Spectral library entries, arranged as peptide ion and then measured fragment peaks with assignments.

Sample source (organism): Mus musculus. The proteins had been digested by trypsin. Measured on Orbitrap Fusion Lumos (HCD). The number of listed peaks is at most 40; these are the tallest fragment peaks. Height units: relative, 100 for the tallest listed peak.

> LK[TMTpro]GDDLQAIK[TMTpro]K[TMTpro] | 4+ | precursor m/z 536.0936
149.045, 4
167.055, 18
175.119, 5
178.259, 3
194.648, 3
201.123, 3
223.064, 5
230.170, 6
239.095, 9
288.083, 6 <int GDD>
299.062, 100
305.215, 12 <cleaved tag>
344.976, 8
359.029, 13
388.288, 16
415.037, 35
417.239, 4 <b5++>
442.315, 20 <y2++>
451.320, 13 <y1+>
459.783, 4
461.305, 12
498.857, 20 <y3++>
503.108, 9
533.875, 5
534.285, 3
534.376, 37 <y4++>
546.394, 8 <b2+>
589.395, 3
589.892, 12 <y5-NH3++>
598.405, 17 <y5++>
605.358, 5 <int K[TMTpro]GD>
718.442, 4 <b4+>
720.386, 9 <int K[TMTpro]GDD>
724.870, 9
725.371, 14
815.459, 3 <b5-H2O+>
833.469, 12 <b5+>
910.624, 4
911.621, 5
1022.656, 3
Chance of being right: 0.99

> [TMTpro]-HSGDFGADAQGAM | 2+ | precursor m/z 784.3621
101.071, 3 <imm. Q>
150.059, 9 <y1+>
186.088, 4 <int QG>
187.072, 3 <int AD>
200.103, 3 <int AQ>
240.098, 4
257.125, 6 <int AQG>
303.152, 10
304.156, 11
351.181, 25
388.166, 4 <y4-H2O+>
391.162, 3 <int DFGA>
403.205, 9
404.208, 9
410.718, 15
414.279, 5 <a1+>
424.715, 11
442.274, 15 <b1+>
444.221, 6 <b6-H2O++>
453.226, 50 <b6++>
474.748, 4
488.745, 19 <b7++>
529.306, 6 <b2+>
537.253, 10 <b8-H2O++>
546.258, 100 <b8++>
581.285, 6
581.777, 16 <b9++>
586.328, 3 <b3+>
590.292, 6
636.801, 3 <b10-H2O++>
645.807, 5 <b10++>
674.318, 7 <b11++>
701.355, 22 <b4+>
820.430, 3 <a5+>
848.424, 8 <b5+>
905.446, 9 <b6+>
948.488, 3 <a7+>
976.483, 7 <b7+>
1091.510, 17 <b8+>
1162.547, 7 <b9+>
Chance of being right: 0.99

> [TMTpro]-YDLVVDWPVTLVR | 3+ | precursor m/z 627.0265
100.904, 5
104.107, 6
105.659, 5
120.081, 17
120.435, 6
122.774, 5
123.842, 5
159.092, 47 <imm. W>
175.119, 7 <y1+>
178.256, 91
178.265, 100
184.073, 8
223.064, 6
240.097, 10
249.644, 7
300.062, 9
340.624, 7
342.023, 9
365.941, 9
375.733, 7
411.752, 7
483.559, 8
554.947, 8
583.308, 31 <b2+>
587.389, 10 <y5+>
605.708, 8
606.377, 9
650.632, 9
684.440, 46 <y6+>
696.390, 47 <b3+>
795.461, 22 <b4+>
870.519, 14 <y7+>
874.268, 8
985.552, 13 <y8+>
1009.556, 29 <b6+>
1022.409, 9
1147.268, 9
1570.287, 9
Chance of being right: 0.99

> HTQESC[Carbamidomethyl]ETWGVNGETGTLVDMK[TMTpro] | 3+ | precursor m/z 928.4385
110.071, 15 <imm. H>
159.092, 18 <imm. W>
178.254, 29
178.264, 89
230.170, 30
239.114, 19 <b2+>
242.113, 8
248.193, 12
301.115, 8 <int NGE>
305.137, 10
305.215, 16 <cleaved tag>
323.225, 10
348.257, 90
366.267, 18
380.712, 13
388.287, 9
437.254, 15
446.234, 8
451.321, 70 <y1+>
496.216, 16 <b4+>
582.360, 77 <y2+>
697.389, 100 <y3+>
726.384, 8
743.279, 8 <b6+>
796.458, 73 <y4+>
872.320, 16 <b7+>
876.396, 8
909.544, 16 <y5+>
910.473, 10
945.368, 8 <a8+>
955.357, 22 <b8-H2O+>
973.364, 21 <b8+>
1065.609, 9
1067.605, 13 <y7+>
1131.449, 8 <a9+>
1141.435, 10 <b9-H2O+>
1159.447, 17 <b9+>
1216.473, 20 <b10+>
1315.537, 15 <b11+>
1316.541, 16 <b11+ M+1>
Chance of being right: 0.99